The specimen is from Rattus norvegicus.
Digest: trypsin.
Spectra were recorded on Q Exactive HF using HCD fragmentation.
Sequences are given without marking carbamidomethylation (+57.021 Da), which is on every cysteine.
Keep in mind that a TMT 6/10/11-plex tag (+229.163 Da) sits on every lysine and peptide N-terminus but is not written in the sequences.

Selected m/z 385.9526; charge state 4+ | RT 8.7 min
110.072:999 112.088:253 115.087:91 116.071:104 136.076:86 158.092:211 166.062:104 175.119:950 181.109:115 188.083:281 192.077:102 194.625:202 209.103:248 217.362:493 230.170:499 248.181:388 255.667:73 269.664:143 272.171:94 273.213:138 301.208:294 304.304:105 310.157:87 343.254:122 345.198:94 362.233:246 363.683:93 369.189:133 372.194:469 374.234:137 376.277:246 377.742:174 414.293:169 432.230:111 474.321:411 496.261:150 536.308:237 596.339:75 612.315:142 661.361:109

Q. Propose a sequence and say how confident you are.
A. LACSHPEEGRR (firm)

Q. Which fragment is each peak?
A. immonium H 110.07; immonium R-NH3 112.09; y1-NH3 158.09; y1 175.12; y3^2+ 194.63; intact tag 230.17; b1 343.25; y6-NH3^2+ 363.68; y6^2+ 372.19; b2 414.29; b4 661.36